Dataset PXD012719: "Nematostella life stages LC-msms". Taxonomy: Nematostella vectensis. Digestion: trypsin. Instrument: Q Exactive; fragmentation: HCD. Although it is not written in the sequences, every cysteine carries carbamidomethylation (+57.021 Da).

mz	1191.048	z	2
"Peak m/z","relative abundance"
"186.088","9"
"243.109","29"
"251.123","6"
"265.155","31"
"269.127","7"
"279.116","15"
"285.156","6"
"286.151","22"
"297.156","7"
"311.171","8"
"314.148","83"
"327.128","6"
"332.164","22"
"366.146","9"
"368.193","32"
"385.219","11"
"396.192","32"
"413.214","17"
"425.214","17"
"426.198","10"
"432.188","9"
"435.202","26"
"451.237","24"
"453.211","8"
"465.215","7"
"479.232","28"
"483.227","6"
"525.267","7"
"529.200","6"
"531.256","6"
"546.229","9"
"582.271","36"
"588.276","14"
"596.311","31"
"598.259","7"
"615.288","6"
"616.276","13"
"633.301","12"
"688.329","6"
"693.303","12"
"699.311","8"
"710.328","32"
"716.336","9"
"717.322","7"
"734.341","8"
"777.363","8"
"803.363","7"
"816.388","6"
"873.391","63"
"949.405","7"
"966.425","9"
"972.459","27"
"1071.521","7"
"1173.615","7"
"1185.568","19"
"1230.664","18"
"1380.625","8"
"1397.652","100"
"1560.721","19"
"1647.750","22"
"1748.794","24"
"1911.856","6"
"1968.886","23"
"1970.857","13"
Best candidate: GANAVGYTSYPDNVVYQFCQK
Confidence: 99%
Chemical formula: C106H153N27O34S; Bonds covered: 15 of 20; Species: Nematostella vectensis; Stretches of unproven order: G1-N3, P11-D12, C19-K21
Assignments:
m/z 435.202: y3 +CQK
m/z 582.271: y4 +F
m/z 710.328: y5 +Q
m/z 873.391: y6 +Y
m/z 972.459: y7 +V
m/z 1071.521: y8 +V
m/z 1185.568: y9 +N
m/z 1397.652: y11 +PD
m/z 1560.721: y12 +Y
m/z 1647.750: y13 +S
m/z 1748.794: y14 +T
m/z 1911.856: y15 +Y
m/z 1968.886: y16 +G
m/z 243.109: b3 +GAN
m/z 314.148: b4 +A
m/z 413.214: b5 +V
m/z 633.301: b7 +GY
m/z 734.341: b8 +T
m/z 693.303: y5-NH3
m/z 1380.625: y11-NH3
m/z 396.192: b5-NH3
m/z 453.211: b6-NH3
m/z 615.288: b7-H2O
m/z 616.276: b7-NH3
m/z 716.336: b8-H2O
m/z 717.322: b8-NH3
m/z 803.363: b9-H2O
m/z 966.425: b10-H2O
m/z 286.151: a4
m/z 385.219: a5
m/z 186.088: internal AN
m/z 285.156: internal NAV
m/z 327.128: internal PDN
m/z 426.198: internal PDNV
m/z 525.267: internal PDNVV
m/z 688.329: internal PDNVVY